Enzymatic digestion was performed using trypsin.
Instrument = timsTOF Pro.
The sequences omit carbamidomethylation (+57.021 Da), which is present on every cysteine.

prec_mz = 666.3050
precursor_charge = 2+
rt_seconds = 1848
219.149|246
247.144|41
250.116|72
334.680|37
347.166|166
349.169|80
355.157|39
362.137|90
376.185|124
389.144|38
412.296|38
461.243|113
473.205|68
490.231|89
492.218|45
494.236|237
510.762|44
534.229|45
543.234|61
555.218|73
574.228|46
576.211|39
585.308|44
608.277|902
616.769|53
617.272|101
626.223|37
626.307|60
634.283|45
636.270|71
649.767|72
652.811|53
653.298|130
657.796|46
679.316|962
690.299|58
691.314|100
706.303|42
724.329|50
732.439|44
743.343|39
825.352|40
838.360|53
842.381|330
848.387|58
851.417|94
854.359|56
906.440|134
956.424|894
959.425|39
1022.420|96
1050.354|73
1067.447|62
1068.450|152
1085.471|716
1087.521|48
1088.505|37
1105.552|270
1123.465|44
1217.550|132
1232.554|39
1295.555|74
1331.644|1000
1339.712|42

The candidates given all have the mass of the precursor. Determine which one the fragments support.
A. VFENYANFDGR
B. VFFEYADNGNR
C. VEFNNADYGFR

A
Looking at matched b and y ions, we get 16 for A, 5 for B and 6 for C.

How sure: near certain
Peak identities: 219.149 a2; 247.144 b2; 347.166 y3; 376.185 b3; 473.205 b4-NH3; 490.231 b4; 494.236 y4; 534.229 y9-H2O++; 543.234 y9++; 608.277 y5; 616.769 y10++; 636.270 b5-NH3; 653.298 b5; 657.796 prec-NH3++; 679.316 y6; 724.329 b6; 825.352 y7-NH3; 838.360 b7; 842.381 y7; 956.424 y8; 1067.447 y9-H2O; 1068.450 y9-NH3; 1085.471 y9; 1232.554 y10